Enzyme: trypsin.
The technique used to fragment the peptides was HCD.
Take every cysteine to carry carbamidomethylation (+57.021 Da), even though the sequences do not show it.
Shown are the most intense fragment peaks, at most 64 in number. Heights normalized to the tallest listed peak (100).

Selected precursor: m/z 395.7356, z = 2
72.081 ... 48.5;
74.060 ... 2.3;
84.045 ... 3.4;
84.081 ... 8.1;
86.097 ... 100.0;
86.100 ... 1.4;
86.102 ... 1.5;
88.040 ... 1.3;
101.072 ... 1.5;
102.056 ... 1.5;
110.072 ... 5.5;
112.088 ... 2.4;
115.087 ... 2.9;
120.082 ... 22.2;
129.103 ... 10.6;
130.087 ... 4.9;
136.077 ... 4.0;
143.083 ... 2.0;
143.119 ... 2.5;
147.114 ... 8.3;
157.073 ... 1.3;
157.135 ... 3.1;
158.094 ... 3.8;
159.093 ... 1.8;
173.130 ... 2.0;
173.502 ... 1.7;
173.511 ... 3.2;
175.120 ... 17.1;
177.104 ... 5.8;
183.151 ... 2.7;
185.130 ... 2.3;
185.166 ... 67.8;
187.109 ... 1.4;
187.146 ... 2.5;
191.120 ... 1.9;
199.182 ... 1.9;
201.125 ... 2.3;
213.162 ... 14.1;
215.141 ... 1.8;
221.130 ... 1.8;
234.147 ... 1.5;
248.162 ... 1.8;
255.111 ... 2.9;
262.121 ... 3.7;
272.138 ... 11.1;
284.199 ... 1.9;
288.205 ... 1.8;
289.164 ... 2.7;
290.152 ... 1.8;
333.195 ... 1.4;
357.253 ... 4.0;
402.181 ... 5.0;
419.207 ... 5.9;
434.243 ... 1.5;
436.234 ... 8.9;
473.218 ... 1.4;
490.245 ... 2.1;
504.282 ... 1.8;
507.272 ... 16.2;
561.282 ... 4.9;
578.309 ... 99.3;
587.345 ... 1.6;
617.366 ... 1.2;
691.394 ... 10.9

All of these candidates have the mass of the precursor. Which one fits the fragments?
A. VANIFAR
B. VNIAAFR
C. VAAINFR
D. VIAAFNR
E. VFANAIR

Answer D: VIAAFNR.

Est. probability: 99%
Annotation: y1 175.12 | y2 289.16 | y3 436.23 | y4 507.27 | y5 578.31 | y6 691.39 | b2 213.16 | b3 284.20 | y1-NH3 158.09 | y2-NH3 272.14 | y3-NH3 419.21 | y4-NH3 490.25 | y5-NH3 561.28 | a2 185.17 | int(AA-CO) 115.09 | int(AA) 143.08 | int(IA-CO) 157.14 | int(IA) 185.13 | int(FN) 262.12 | int(AAF) 290.15 | imm(V) 72.08 | imm(L/I) 86.10 | imm(R-NH3) 112.09 | imm(F) 120.08